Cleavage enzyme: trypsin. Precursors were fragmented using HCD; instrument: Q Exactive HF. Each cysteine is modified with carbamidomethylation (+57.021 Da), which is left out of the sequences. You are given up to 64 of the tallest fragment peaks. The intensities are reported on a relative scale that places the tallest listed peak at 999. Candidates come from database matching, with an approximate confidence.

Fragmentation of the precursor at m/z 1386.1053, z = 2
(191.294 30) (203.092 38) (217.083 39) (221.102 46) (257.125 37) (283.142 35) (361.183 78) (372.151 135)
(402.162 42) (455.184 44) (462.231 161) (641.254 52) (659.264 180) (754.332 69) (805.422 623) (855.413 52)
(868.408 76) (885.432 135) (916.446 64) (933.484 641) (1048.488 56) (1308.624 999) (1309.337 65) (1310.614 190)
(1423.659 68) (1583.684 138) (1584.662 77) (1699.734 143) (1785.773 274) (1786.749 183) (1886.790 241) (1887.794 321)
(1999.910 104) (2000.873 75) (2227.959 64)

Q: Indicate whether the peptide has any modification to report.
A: No modifications to list.

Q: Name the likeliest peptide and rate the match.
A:
#1 TDANAADLLTSDCDPYDQPFVTGER	0.99

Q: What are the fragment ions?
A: 1308.62: y11, 933.48: y8, 805.42: y7, 1887.79: y16 13C, 1886.79: y16, 659.26: b7, 462.23: y4, 1583.68: y13, 372.15: int DANA, 885.43: b9, 361.18: y3, 868.41: b9-NH3, 754.33: b8-H2O, 1423.66: y12, 2227.96: y19, 916.45: y8-NH3, 641.25: b7-H2O, 455.18: b5-H2O, 402.16: b4, 217.08: b2, 257.13: int ANA

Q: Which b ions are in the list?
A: b2, b4, b7 and b9.